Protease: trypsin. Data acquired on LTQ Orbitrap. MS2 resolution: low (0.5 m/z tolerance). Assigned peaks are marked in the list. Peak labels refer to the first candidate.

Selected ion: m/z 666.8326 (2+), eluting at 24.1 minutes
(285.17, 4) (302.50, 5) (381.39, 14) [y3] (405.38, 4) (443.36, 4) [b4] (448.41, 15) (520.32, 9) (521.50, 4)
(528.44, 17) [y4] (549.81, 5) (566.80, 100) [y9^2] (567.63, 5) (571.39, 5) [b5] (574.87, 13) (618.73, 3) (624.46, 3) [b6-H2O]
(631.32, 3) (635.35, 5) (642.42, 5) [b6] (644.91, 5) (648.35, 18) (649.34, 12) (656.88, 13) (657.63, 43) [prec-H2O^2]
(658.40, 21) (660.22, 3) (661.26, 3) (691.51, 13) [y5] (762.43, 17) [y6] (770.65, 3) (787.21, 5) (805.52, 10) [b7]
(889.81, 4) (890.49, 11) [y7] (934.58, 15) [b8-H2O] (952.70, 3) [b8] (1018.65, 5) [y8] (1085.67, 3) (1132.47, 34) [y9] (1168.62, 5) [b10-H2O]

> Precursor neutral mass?
Neutral mass = 2 × (m/z − 1.00728) = 1331.651 Da.

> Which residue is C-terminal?
That is lysine (K).

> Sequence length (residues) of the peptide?
11 residues.

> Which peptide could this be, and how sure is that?
TVNQQAYFYAK 0.99

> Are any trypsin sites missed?
No site was missed.